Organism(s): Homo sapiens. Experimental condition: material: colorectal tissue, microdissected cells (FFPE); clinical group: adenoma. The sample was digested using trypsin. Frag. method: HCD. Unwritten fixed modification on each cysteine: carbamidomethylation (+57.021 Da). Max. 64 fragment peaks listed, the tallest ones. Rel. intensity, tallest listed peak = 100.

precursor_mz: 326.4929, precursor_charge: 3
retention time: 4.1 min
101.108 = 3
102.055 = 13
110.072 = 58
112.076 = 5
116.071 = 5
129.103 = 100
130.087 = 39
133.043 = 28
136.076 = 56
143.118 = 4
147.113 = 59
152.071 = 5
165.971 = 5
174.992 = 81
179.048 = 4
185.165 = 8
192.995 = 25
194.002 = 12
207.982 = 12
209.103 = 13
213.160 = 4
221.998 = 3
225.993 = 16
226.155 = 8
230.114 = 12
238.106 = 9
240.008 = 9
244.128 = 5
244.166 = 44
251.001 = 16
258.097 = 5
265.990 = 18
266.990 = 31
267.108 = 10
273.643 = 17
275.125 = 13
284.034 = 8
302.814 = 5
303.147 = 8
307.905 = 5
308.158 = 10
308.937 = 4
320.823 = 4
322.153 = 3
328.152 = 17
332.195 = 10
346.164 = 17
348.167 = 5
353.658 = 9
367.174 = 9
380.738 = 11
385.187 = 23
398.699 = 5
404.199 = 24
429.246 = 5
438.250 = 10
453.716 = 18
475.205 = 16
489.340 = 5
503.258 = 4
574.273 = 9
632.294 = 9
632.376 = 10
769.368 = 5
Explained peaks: 147.113 is y1+ +K, 244.166 is y2+ +P, 404.199 is y3+ +C, 769.368 is y6+ +HEV, 385.187 is y6++, 453.716 is y7++ +H, 302.814 is y7+++, 209.103 is b2+ +AH, 346.164 is b3+ +H, 475.205 is b4+ +E, 238.106 is b4++, 574.273 is b5+ +V, 129.103 is y1-H2O+, 130.087 is y1-NH3+, 226.155 is y2-H2O+, 328.152 is b3-H2O+, 101.108 is imm(K), 102.055 is imm(E), 110.072 is imm(H), 133.043 is imm(C(cam))
Interpretation: AHHEVCPK (confident)
Modifications: only the fixed ones
Formula: C41H64N14O12S
Precursor mass error: +2.0 ppm
Protein match: TNF receptor-associated factor 2 (TRAF2, Q12933)
Stretches of unproven order: none